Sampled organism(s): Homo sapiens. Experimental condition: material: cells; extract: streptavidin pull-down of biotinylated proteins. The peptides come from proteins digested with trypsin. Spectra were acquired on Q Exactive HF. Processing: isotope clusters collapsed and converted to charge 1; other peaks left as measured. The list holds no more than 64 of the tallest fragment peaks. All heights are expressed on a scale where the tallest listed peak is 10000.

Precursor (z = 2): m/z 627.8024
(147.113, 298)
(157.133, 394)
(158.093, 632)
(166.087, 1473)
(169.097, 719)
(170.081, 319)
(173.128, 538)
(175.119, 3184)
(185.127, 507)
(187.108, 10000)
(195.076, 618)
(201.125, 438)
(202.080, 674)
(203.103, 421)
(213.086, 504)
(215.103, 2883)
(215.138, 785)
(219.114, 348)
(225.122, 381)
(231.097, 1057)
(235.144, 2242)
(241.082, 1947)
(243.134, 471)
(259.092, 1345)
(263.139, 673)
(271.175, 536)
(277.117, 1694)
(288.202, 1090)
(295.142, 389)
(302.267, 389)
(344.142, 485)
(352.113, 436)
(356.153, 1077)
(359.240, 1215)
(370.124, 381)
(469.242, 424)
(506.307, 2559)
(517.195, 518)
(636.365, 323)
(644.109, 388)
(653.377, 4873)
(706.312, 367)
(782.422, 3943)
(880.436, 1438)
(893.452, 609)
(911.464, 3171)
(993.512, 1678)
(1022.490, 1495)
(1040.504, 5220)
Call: DVEEEFFALR (99%)
Modifications: none
Formula: C57H83N13O19
Matched intensity: 73%
Backbone bonds with an ion: 8 of 9
Protein: Proliferation marker protein Ki-67 (MKI67, P46013)
Taxon: Homo sapiens
Peaks accounted for:
157.133: AL-CO internal
158.093: y1-NH3
175.119: y1
185.127: AL internal
187.108: a2
215.103: b2
219.114: FA internal
231.097: EE-CO internal
241.082: EE-H2O internal
259.092: EE internal
271.175: y2-NH3
277.117: EF internal
288.202: y2
295.142: FF internal
344.142: b3
359.240: y3
506.307: y4
653.377: y5
782.422: y6
893.452: y7-H2O
911.464: y7
1022.490: y8-H2O
1040.504: y8